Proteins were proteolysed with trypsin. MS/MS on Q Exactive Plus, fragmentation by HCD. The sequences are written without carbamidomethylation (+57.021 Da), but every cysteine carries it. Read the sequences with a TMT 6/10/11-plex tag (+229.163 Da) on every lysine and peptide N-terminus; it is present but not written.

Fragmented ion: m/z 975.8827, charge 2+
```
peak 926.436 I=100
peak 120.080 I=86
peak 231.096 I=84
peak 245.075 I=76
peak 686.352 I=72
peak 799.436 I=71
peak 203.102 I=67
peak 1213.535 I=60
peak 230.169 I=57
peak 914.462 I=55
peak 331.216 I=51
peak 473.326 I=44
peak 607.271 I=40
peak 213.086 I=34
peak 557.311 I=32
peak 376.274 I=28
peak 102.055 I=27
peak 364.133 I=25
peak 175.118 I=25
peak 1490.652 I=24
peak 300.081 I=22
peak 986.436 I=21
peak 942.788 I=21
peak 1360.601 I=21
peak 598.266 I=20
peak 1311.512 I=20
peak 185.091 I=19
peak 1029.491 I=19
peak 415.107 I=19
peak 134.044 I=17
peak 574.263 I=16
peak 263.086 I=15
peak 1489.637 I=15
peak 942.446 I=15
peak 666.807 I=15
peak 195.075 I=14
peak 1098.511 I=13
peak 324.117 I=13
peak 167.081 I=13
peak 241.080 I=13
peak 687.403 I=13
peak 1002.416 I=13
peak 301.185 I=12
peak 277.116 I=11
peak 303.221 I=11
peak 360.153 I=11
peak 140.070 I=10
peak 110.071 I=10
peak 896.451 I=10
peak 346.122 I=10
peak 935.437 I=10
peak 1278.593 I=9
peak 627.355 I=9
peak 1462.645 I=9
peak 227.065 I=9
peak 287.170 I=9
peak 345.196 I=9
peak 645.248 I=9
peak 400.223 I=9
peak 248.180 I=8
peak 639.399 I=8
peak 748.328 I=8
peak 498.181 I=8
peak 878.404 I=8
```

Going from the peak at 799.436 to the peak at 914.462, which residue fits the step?
Taking the difference yields 115.026, in agreement with aspartate (D), residue mass 115.027.

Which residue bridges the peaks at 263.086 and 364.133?
It works out to 101.047, which fits threonine (T) (residue mass 101.048).

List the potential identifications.
TPEELDDS(+79.97)DFETED (99%)

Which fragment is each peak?
134.04: y1+
263.09: y2+
364.13: y3+
331.22: b1+
557.31: b3+
686.35: b4+
799.44: b5+
914.46: b6+
1029.49: b7+
1311.51: b9+
245.08: y2-H2O+
346.12: y3-H2O+
896.45: b6-H2O+
1098.51: b8-H3PO4+
1213.54: b9-H3PO4+
1360.60: b10-H3PO4+
1489.64: b11-H3PO4+
303.22: a1+
203.10: internal ET-CO
213.09: internal ET-H2O
231.10: internal ET
277.12: internal FE
102.06: immonium E
120.08: immonium F
230.17: cleaved tag
1490.65: b11-H3PO4+ iso1

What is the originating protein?
Catenin alpha-1 (ctnna1, Q9PVF8), residues 634 to 647.